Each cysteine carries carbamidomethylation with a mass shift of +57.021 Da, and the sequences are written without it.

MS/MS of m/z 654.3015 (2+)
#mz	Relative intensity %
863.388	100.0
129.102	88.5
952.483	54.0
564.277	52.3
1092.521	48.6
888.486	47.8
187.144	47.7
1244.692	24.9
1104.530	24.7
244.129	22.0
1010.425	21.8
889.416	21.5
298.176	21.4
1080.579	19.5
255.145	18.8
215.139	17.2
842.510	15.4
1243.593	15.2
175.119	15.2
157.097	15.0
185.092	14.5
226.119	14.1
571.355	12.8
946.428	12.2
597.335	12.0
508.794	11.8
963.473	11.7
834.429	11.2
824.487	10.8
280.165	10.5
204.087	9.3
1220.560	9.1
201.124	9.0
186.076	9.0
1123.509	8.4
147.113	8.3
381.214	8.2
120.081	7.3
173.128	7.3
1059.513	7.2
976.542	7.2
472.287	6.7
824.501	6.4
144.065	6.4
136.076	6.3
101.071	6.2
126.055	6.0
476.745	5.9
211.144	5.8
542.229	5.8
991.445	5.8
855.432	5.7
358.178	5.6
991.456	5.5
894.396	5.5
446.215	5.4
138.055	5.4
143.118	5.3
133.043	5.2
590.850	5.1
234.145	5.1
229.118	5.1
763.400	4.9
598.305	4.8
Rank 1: SPLM(+15.99)PSDPYER, very high
Precursor error: +1.6 ppm
Matched intensity: 30%
Bonds covered: 6 of 10
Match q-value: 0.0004
Measured neutral mass: 1306.588 Da
Assigned peaks: 136.08 is immonium Y; 157.10 is a2; 175.12 is y1; 185.09 is b2; 280.17 is b3-H2O; 298.18 is b3; 358.18 is int(PLM(+15.99)); 381.21 is b4-CH4SO; 564.28 is y4; 863.39 is y7; 946.43 is y8-CH4SO; 1010.43 is y8; 1059.51 is y9-CH4SO; 1123.51 is y9; 1220.56 is y10

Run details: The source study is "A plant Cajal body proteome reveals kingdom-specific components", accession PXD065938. Sampled organism(s): Nicotiana benthamiana. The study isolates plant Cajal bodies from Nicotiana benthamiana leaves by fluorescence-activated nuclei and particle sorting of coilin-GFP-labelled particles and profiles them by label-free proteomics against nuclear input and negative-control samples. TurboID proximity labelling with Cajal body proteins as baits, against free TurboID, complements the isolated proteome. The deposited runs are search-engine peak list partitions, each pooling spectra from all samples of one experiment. Experimental condition: material: leaf nuclear fractions and isolated Cajal bodies; extract: fluorescence-activated sorted nuclei and particles, crosslink reversed; method: label-free, Orbitrap Exploris 480, top20 HCD; pooled peak list. The digesting enzyme was trypsin. Fragments with a clear isotope pattern were recalculated as singly charged ions.